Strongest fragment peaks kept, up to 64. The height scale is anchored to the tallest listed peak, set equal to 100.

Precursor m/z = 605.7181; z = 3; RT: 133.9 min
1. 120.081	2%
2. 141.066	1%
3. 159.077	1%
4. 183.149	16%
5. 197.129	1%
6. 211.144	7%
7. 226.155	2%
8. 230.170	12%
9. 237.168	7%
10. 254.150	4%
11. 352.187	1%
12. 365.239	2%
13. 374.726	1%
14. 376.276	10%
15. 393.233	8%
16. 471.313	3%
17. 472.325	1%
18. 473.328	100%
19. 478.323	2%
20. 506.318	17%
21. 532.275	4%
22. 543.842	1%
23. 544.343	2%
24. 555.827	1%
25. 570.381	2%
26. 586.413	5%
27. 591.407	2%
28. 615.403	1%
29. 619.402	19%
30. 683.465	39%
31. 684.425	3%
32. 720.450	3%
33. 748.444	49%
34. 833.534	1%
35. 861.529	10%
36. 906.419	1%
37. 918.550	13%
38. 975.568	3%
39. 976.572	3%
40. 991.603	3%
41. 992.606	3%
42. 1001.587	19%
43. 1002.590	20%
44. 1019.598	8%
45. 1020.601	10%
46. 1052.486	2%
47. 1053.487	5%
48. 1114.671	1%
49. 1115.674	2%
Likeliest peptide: [TMT6plex]-YLIEIGTIPLPK[TMT6plex]
Posterior probability: 0.99
PTMs: a TMT 6/10/11-plex tag on the N-terminus and a TMT 6/10/11-plex tag on K12
Monoisotopic mass: 1814.1323 Da
Bond coverage: 11 of 11
Peak assignments: 141.066 int(GT-H2O); 159.077 int(GT); 183.149 int(IP-CO); 211.144 int(IP); 230.170 whole tag; 237.168 y2++; 365.239 a1+; 376.276 y1+; 393.233 b1+; 473.328 y2+; 478.323 a2+; 506.318 b2+; 586.413 y3+; 591.407 a3+; 619.402 b3+; 683.465 y4+; 720.450 a4+; 748.444 b4+; 833.534 a5+; 861.529 b5+; 918.550 b6+; 991.603 a7+; 992.606 a7+ iso1; 1001.587 b7-H2O+; 1002.590 b7-H2O+ iso1; 1019.598 b7+; 1020.601 b7+ iso1; 1114.671 b8-H2O+

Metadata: Taxon: Drosophila melanogaster. Recorded for this sample: run type: fraction series; strain: w1118; material: thorax (skeletal muscle), male; mixed conditions: age 1 week and 8 weeks; fraction: 14. The digestion used trypsin. The fragmentation method was HCD, and the measurements were made on Orbitrap Fusion.